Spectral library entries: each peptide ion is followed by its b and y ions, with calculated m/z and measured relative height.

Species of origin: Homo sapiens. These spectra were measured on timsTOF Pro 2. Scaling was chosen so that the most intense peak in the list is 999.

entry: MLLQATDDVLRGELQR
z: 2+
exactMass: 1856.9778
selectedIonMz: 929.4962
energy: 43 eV
358.216:682 <b3+>, 416.262:583 <y3+>, 486.274:999 <b4+>, 557.312:433 <b5+>, 602.326:483 <y5+>, 888.413:416 <b8+>, 1085.606:733 <y9+>, 1442.731:916 <b13+>

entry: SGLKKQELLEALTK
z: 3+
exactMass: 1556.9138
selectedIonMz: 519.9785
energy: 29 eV
248.160:119 <y2+>, 386.222:532 <b7++>, 386.240:999 <b4+>, 432.282:521 <y4+>, 442.764:630 <b8++>, 499.306:282 <b9++>, 514.335:293 <b5+>, 561.324:478 <y5+>
563.827:250 <b10++>, 586.848:261 <y10++>, 599.346:423 <b11++>, 642.393:500 <b6+>, 650.895:652 <y11++>, 674.408:402 <y6+>, 735.948:304 <y13++>, 771.436:141 <b7+>
787.492:293 <y7+>, 884.520:109 <b8+>, 1044.594:109 <y9+>, 1172.688:456 <y10+>, 1197.684:250 <b11+>

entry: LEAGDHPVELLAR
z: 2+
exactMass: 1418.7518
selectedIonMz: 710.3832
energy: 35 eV
243.134:100 <b2+>, 359.240:210 <y3+>, 472.324:350 <y4+>, 486.219:360 <b5+>, 601.367:559 <y5+>, 623.278:999 <b6+>, 797.488:879 <y7+>, 819.400:330 <b8+>
934.547:210 <y8+>, 948.442:529 <b9+>, 1049.574:100 <y9+>, 1061.526:210 <b10+>, 1106.595:210 <y10+>, 1174.610:220 <b11+>, 1177.632:100 <y11+>, 1245.647:519 <b12+>

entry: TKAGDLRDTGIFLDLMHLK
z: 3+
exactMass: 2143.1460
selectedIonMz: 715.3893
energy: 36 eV
230.150:305 <b2+>, 260.197:231 <y2+>, 301.187:311 <b3+>, 397.256:384 <y3+>, 435.249:274 <y7++>, 473.235:366 <b5+>, 508.262:238 <b10++>, 508.784:323 <y8++>
528.296:67 <y4+>, 564.804:390 <b11++>, 565.326:432 <y9++>, 586.320:128 <b6+>, 638.338:225 <b12++>, 641.380:73 <y5+>, 694.880:280 <b13++>, 752.394:231 <b14++>
756.407:451 <y6+>, 808.936:408 <b15++>, 836.466:292 <y14++>, 857.448:268 <b8+>, 869.491:311 <y7+>, 874.456:61 <b16++>, 893.980:463 <y15++>, 922.490:238 <y16++>
942.985:384 <b17++>, 958.009:999 <y17++>, 958.495:731 <b9+>, 1015.517:366 <b10+>, 1016.560:225 <y8+>, 1128.601:244 <b11+>, 1129.644:402 <y9+>, 1275.669:165 <b12+>
1388.753:67 <b13+>, 1402.740:122 <y12+>

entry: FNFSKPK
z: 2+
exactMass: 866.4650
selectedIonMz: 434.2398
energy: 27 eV
244.166:393 <y2+>, 262.119:164 <b2+>, 372.261:852 <y3+>, 459.293:999 <y4+>, 606.361:720 <y5+>, 720.404:213 <y6+>

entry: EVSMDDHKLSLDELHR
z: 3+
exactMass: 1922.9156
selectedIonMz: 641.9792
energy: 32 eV
312.178:480 <y2+>, 316.150:453 <b3+>, 335.169:440 <y5++>, 425.262:466 <y3+>, 435.227:400 <y7++>, 528.245:320 <b9++>, 554.305:546 <y4+>, 555.817:306 <y9++>
624.346:706 <y10++>, 669.331:533 <y5+>, 739.373:360 <y12++>, 782.416:320 <y6+>, 806.880:133 <b14++>, 848.410:999 <y14++>, 869.448:146 <y7+>, 982.532:293 <y8+>
1110.627:386 <y9+>